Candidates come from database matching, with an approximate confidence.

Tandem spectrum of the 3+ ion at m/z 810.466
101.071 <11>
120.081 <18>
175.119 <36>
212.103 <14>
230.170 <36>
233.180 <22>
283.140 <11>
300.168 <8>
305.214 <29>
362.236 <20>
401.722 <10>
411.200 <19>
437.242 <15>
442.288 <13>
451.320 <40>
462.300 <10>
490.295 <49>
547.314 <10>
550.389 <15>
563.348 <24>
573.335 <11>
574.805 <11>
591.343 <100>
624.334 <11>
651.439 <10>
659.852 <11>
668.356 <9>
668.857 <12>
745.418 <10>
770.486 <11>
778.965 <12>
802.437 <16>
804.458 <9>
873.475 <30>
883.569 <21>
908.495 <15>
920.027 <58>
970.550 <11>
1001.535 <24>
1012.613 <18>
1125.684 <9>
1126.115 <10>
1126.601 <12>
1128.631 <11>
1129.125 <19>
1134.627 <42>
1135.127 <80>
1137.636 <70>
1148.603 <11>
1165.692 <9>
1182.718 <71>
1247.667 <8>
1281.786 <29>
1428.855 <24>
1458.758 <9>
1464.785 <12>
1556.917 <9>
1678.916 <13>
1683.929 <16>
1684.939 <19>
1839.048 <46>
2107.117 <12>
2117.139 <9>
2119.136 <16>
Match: [+304.2071]-GQTPGGAQFVGLELYK[+304.2071]R - 99%
Calculated mass: 2428.3724 Da; Share of listed intensity explained: 57%; Backbone bonds with an ion: 14 of 16; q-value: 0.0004; Protein match: Cullin-1 (CUL1, Q13616); Protein's organism: Homo sapiens
What each peak is: 591.343 (b3) | 1182.718 (y7) | 920.027 (y14^2+) | 490.295 (b2) | 1839.048 (y14) | 175.119 (y1) | 873.475 (b7) | 305.214 (intact tag) | 1281.786 (y8) | 1001.535 (b8) | 563.348 (y6^2+) | 1428.855 (y9) | 883.569 (y4) | 362.236 (b1) | 411.200 (int. PGGAQ) | 120.081 (Imm-F) | 1012.613 (y5) | 802.437 (b6) | 212.103 (int. PGG) | 442.288 (y4^2+) | 778.965 (y10^2+) | 970.550 (y15^2+) | 1148.603 (b9) | 770.486 (y3) | 101.071 (Imm-Q) | 573.335 (b3-18) | 283.140 (int. PGGA) | 462.300 (a2) | 745.418 (b5) | 1165.692 (y7-17) | 1556.917 (y10) | 804.458 (parent-18^3+) | 1247.667 (b10)

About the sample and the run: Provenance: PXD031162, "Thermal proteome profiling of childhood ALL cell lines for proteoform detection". The analysed material came from Homo sapiens. Recorded for this sample: material: cells; health: childhood B cell precursor acute lymphoblastic leukemia; extract: soluble protein after heat treatment; fraction: 56. Protease for the digest: trypsin. Which instrument and fragmentation? Q Exactive HF and HCD.